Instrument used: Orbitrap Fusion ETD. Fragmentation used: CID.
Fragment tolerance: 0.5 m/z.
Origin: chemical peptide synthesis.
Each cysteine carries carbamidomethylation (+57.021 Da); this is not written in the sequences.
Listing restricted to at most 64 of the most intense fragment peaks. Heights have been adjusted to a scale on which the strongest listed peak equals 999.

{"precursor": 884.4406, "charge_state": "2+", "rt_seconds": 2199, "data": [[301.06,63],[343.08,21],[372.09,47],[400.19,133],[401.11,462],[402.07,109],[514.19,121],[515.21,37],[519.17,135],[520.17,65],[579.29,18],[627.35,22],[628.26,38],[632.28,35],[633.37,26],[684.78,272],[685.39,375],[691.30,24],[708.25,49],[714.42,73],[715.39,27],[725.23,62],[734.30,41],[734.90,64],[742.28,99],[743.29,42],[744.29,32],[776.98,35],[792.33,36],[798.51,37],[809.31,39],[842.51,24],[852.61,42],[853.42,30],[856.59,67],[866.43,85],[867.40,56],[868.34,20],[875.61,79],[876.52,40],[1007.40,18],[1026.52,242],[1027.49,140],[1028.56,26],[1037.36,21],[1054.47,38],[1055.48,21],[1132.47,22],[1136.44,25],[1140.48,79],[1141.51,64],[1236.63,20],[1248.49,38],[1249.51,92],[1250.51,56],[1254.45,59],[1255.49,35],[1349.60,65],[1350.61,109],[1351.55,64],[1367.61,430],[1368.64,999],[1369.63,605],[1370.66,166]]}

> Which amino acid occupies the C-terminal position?
Arginine, i.e. R.

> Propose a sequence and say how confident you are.
#1 GDQVPMNPSQSLLPER 99%

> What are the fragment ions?
401.11 (y3); 514.19 (y4); 627.35 (y5); 714.42 (y6); 842.51 (y7); 1026.52 (y9); 1140.48 (y10); 1368.64 (y12); 684.78 (y12 2+); 798.51 (y14 2+); 301.06 (b3); 400.19 (b4); 628.26 (b6); 742.28 (b7); 1054.47 (b10); 1254.45 (b12); 1367.61 (b13); 725.23 (b7-NH3); 1037.36 (b10-NH3); 1236.63 (b12-H2O); 1349.60 (b13-H2O); 372.09 (a4); 1350.61 (b13-NH3 or y12-H2O); 402.07 (y3 13C); 515.21 (y4 13C); 715.39 (y6 13C); 743.29 (b7 13C); 1027.49 (y9 13C); 1055.48 (b10 13C); 1255.49 (b12 13C); 1369.63 (y12 13C)

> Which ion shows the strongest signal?
What appears at m/z 1368.64 is y12, namely the last 12 residues (PMNPSQSLLPER), charge 1+.

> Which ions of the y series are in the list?
y3, y4, y5, y6, y7, y9, y10, y12 and y14.

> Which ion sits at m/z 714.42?
m/z 714.42 corresponds to y6, i.e. the last 6 residues (SLLPER), charge 1+.